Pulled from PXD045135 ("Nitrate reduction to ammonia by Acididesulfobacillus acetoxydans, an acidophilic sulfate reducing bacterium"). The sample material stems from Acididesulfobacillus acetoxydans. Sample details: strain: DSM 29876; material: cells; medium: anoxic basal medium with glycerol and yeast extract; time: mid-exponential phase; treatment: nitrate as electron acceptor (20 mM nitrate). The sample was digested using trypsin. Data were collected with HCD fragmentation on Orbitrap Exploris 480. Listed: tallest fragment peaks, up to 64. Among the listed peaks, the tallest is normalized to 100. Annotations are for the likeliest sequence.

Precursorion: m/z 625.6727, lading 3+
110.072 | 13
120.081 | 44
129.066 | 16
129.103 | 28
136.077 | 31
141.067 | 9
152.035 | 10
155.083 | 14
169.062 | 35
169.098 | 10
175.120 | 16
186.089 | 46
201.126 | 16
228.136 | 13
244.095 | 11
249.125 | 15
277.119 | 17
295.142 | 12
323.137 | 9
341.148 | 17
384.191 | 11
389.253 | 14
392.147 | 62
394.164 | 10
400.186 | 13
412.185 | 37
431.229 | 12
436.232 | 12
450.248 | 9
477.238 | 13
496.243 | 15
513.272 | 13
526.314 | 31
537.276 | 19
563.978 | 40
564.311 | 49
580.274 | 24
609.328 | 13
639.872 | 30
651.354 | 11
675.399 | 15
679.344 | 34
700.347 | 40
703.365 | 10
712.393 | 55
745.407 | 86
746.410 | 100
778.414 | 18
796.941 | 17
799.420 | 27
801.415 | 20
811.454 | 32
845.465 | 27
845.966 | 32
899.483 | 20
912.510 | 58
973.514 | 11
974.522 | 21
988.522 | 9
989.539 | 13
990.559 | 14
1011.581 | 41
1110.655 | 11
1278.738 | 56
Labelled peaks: 175.120 y1 +R, 389.253 y3 +TL, 526.314 y4 +H, 712.393 y5 +W, 811.454 y6 +V, 912.510 y7 +T, 1011.581 y8 +V, 1110.655 y9 +V, 1278.738 y11 +PA, 639.872 y11 2+, 675.399 y12 2+ +A, 796.941 y15 2+ +GGE, 845.465 y16 2+ +P, 563.978 y16 3+, 186.089 b2 +GQ, 169.062 b2-NH3, 323.137 b4-NH3, 244.095 GGE internal, 341.148 PGGE internal, 412.185 PGGEA internal, 110.072 H immonium, 564.311 y16 3+ iso1, 845.966 y16 2+ iso1
Top hit: GQPGGEAPAVVTVWHTLR (99%)
Modified residues: none
Calculated monoisotopic mass: 1873.9799 Da
Precursor mass error: +8.7 ppm
Backbone bonds with an ion: 12 of 17
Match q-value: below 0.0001
Protein's organism: Acididesulfobacillus acetoxydans
Neutral mass: 1873.996 Da
Residues the ladder does not order: G1-Q2, G4-E6, P8-A9, T16-L17
Probable second peptide in the scan: KGIKFQNGDPLTADDVVYTFNR, 4+, precursor 625.33. Ions: 436.232 y3, 700.347 y5, 799.420 y6, 988.522 b9